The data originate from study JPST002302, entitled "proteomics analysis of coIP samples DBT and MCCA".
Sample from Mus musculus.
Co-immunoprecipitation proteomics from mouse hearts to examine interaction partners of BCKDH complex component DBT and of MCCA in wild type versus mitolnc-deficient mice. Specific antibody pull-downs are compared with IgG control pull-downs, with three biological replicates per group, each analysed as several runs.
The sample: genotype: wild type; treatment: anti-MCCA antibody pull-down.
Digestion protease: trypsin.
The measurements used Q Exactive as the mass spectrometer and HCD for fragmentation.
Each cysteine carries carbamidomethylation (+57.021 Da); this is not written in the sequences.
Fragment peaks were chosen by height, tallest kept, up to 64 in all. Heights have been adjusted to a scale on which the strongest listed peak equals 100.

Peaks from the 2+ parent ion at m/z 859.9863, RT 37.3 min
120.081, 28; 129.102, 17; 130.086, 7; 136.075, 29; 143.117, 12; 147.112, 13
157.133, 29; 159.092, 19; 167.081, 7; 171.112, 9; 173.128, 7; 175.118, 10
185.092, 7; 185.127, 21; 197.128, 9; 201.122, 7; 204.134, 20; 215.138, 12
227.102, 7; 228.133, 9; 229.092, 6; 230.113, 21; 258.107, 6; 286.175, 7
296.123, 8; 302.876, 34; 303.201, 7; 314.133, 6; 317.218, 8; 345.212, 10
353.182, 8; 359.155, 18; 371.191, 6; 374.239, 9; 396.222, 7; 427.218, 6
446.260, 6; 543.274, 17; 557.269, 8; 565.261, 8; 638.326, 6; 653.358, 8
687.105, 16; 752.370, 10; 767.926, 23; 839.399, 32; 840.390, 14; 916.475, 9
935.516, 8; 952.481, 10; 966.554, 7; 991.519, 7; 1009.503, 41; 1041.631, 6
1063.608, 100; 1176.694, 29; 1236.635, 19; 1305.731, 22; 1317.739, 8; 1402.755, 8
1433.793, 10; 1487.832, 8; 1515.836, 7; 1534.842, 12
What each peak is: -
Proposed peptide: not identified